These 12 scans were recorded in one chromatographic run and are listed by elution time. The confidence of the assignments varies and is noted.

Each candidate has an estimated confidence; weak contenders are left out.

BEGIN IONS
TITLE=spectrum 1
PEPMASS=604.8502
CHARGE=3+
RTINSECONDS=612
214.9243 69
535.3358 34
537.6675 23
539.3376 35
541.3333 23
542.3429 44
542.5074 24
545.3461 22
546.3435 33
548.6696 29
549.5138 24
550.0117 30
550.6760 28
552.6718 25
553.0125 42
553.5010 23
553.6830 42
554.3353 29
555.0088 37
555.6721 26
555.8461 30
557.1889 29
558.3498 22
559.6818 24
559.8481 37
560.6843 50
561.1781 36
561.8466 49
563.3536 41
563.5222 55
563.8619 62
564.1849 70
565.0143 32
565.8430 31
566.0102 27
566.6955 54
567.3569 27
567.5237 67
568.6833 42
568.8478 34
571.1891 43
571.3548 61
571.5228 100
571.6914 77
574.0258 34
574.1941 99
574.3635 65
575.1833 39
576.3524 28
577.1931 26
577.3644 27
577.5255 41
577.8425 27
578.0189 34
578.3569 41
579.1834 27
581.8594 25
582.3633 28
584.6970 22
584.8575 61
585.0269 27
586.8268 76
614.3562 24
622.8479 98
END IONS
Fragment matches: nothing assigned
Peptide matches: no confident match

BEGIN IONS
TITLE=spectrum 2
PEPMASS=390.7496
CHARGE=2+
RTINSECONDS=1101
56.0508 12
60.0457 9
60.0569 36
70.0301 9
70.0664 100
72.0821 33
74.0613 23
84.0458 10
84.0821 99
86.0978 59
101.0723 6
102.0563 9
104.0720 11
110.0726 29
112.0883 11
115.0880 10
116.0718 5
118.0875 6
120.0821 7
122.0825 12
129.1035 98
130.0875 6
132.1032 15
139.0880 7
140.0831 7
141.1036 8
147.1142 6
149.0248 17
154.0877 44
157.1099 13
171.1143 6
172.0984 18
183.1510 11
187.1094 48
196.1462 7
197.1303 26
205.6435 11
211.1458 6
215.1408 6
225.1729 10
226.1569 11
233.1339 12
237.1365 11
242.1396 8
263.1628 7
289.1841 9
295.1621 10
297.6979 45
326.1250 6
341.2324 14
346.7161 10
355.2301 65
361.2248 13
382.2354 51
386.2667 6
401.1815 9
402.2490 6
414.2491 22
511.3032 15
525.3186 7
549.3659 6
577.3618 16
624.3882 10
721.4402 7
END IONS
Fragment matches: 187.1094 (y2); 414.2491 (y4); 511.3032 (y5); 624.3882 (y6); 297.6979 (b5^2); 577.3618 (b5-NH3); 289.1841 (b5-NH3^2); 382.2354 (p-NH3^2); 70.0664 (Imm-P); 86.0978 (Imm-L/I); 112.0883 (Imm-R-NH3)
Peptide matches:
1. RLPARPA: fairly confident
Precursor mass error: +10.3 ppm
Residues whose order the peaks leave open: A4-R5, P6-A7

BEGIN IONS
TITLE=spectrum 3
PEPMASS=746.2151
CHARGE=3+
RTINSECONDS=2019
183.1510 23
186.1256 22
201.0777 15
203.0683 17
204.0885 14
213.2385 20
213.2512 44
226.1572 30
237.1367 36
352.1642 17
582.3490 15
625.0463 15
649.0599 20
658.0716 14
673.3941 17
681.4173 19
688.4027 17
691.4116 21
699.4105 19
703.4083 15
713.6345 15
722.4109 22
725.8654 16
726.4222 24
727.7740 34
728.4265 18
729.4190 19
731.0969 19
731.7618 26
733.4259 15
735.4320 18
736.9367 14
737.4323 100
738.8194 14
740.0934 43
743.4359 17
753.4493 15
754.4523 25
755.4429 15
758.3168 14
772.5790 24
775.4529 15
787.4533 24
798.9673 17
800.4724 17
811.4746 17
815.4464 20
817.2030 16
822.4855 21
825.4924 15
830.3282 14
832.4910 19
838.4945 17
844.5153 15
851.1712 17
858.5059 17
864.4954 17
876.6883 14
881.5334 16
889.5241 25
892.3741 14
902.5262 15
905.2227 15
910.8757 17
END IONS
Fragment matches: nothing assigned
Peptide matches: unidentified

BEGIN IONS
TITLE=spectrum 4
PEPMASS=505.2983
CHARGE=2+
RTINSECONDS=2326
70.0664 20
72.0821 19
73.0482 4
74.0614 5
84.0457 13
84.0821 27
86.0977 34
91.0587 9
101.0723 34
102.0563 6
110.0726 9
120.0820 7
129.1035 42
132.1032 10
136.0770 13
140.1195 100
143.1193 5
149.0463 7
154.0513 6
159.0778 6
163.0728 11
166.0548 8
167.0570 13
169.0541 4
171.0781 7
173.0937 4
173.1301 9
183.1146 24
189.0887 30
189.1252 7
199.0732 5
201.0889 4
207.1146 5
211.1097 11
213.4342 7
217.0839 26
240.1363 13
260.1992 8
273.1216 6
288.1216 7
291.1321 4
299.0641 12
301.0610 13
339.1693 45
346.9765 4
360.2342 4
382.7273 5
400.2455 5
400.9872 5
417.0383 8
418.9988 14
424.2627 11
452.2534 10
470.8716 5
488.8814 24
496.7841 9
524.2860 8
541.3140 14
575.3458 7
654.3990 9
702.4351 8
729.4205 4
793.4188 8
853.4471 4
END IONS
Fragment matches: nothing assigned
Peptide matches: not identified

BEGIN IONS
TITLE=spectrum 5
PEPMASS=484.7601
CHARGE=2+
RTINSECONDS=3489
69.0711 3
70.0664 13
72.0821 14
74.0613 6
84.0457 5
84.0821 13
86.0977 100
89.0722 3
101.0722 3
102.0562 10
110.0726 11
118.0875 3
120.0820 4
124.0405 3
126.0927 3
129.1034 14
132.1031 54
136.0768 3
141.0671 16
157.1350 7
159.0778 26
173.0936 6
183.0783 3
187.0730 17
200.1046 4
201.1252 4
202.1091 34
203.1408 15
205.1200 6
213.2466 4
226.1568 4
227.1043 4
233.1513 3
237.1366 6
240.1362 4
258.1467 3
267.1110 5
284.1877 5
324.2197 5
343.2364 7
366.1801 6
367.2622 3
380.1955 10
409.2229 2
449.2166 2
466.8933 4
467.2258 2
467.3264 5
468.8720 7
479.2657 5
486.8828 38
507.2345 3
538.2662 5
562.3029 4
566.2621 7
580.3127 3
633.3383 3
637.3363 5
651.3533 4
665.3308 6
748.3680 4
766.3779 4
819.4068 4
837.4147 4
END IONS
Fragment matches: 132.1031 (y1); 203.1408 (y2); 201.1252 (b2); 538.2662 (b5); 637.3363 (b6); 766.3779 (b7); 837.4147 (b8); 748.3680 (b7-H2O); 819.4068 (b8-H2O); 74.0613 (a1); 366.1801 (int(EHV)); 72.0821 (Imm-V); 84.0457 (Imm-E-H2O); 86.0977 (Imm-L/I); 102.0562 (Imm-E); 110.0726 (Imm-H)
Peptide matches:
1. TVAEHVEAI: fairly confident
Precursor mass error: +8.4 ppm
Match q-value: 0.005
Taxon: Homo sapiens
Residues whose order the peaks leave open: T1-V2, A3-H5

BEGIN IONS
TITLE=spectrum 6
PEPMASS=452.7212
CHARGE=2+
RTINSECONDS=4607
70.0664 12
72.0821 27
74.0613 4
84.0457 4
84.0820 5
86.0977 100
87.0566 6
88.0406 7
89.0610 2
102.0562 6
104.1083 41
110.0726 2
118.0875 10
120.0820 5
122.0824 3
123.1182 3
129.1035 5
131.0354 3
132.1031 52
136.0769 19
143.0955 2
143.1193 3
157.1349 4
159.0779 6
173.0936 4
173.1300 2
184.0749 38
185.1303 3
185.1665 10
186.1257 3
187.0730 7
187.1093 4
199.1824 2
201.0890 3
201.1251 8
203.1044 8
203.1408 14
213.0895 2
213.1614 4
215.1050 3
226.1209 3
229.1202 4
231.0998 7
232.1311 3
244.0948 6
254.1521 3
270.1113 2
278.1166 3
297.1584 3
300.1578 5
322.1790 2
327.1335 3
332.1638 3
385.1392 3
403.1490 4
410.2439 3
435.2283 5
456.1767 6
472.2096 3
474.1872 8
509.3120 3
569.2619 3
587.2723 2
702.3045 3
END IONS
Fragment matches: 132.1031 (y1); 203.1408 (y2); 231.0998 (b2); 403.1490 (b4); 474.1872 (b5); 587.2723 (b6); 702.3045 (b7); 185.1303 (y2-H2O); 300.1578 (y3-H2O); 213.0895 (b2-H2O); 270.1113 (b3-H2O); 385.1392 (b4-H2O); 456.1767 (b5-H2O); 569.2619 (b6-H2O); 74.0613 (a1); 203.1044 (a2); 159.0779 (int(EG-CO)); 187.0730 (int(EG)); 201.1251 (int(LD-CO)); 229.1202 (int(LD)); 244.0948 (int(GDA)); 84.0457 (Imm-E-H2O); 86.0977 (Imm-L/I); 88.0406 (Imm-D); 102.0562 (Imm-E)
Peptide matches:
1. TEGDALDAL: confident
Precursor mass error: +10.3 ppm
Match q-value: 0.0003
Taxon: Homo sapiens
Residues whose order the peaks leave open: T1-E2, G3-D4

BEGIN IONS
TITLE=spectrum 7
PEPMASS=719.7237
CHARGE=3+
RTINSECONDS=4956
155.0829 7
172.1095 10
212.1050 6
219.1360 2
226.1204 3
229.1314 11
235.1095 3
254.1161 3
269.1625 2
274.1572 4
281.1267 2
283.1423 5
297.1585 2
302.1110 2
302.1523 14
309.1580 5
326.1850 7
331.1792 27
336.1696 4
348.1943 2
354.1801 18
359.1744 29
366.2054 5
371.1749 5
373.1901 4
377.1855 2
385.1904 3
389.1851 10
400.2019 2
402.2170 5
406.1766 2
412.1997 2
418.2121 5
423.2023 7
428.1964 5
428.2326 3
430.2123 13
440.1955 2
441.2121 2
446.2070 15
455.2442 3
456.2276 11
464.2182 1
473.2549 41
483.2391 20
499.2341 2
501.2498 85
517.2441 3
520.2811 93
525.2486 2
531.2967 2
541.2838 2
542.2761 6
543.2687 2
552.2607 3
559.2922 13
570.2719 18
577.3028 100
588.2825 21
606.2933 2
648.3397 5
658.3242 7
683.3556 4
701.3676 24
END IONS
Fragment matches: nothing assigned
Peptide matches: no confident match
A peptide near this m/z would explain some peaks: AAGPGFSL (1+), giving 219.1360 (y2); 297.1585 (b4); 354.1801 (b5); 366.2054 (y3); 501.2498 (b6); 520.2811 (y5); 577.3028 (y6); 588.2825 (b7); 648.3397 (y7)

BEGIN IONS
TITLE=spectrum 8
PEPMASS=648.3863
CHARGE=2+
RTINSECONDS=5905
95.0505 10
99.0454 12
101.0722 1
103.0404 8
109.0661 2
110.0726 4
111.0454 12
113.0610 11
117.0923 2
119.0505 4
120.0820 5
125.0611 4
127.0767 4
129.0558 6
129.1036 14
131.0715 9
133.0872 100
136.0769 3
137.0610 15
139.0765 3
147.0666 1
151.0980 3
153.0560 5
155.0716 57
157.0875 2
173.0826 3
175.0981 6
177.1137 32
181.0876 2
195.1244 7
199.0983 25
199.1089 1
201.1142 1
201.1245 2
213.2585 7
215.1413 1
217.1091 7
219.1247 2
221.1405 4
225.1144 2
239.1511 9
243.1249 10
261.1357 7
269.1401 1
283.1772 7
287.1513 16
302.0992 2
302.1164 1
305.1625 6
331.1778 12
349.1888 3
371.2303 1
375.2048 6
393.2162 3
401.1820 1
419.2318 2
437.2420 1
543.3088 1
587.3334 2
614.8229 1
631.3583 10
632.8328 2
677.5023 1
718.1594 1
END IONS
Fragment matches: nothing assigned
Peptide matches: no confident match

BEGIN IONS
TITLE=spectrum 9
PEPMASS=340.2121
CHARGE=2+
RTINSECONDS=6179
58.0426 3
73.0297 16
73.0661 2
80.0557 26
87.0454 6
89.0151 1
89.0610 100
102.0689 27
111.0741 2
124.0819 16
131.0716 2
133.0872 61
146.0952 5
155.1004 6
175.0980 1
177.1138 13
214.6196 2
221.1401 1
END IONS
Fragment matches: nothing assigned
Peptide matches: not identified

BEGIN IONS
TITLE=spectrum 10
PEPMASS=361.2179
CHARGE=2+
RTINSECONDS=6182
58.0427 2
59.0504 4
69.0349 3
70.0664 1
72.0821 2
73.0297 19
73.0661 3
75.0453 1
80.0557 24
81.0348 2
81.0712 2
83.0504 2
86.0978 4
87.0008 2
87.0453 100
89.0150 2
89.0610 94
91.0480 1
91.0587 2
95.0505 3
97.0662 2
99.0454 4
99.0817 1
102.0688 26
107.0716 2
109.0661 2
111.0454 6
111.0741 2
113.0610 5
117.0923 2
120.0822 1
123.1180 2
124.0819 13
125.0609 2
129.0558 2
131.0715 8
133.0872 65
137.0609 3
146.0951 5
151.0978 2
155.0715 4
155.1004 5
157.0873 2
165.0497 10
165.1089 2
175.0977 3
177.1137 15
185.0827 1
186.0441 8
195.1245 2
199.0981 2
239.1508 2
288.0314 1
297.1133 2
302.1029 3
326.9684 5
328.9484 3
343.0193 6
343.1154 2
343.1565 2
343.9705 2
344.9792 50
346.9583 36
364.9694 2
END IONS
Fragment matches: nothing assigned
Peptide matches: unassigned

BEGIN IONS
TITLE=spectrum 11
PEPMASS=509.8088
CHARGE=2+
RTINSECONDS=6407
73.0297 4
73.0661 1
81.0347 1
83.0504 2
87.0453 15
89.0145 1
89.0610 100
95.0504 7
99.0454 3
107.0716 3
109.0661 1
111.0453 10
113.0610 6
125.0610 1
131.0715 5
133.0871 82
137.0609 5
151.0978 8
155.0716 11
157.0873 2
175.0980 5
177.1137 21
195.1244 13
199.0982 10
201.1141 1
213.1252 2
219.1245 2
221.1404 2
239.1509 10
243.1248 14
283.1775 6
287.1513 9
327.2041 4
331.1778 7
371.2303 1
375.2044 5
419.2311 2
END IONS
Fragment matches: nothing assigned
Peptide matches: none found

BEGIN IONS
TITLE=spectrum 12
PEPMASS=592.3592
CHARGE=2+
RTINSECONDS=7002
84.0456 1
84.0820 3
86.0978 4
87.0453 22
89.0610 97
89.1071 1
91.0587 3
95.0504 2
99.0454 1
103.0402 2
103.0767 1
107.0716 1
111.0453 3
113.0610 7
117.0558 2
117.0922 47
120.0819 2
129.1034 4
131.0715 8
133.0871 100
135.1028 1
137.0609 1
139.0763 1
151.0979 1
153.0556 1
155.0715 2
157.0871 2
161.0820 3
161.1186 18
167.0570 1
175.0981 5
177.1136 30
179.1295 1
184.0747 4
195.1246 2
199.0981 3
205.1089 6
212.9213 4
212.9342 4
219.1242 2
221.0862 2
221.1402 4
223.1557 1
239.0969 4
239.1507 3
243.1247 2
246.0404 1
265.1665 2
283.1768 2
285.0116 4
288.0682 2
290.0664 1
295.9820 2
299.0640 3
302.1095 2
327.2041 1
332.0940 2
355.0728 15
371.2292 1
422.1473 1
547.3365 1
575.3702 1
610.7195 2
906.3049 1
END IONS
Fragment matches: nothing assigned
Peptide matches: no peptide assigned

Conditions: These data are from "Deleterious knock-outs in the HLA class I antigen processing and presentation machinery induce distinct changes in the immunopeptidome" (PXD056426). The sample was taken from Homo sapiens. HLA-I complexes immunoprecipitated with cross-linked W6/32 antibody from 10^8 cells, C18 desalting, iRT spike-in; Easy-nLC 1200 with 450 mm C18 column, 120 min gradient, Q Exactive HF-X, DDA Top20 and DIA. The peptides were measured without protease digestion. Fragmentation was carried out by HCD.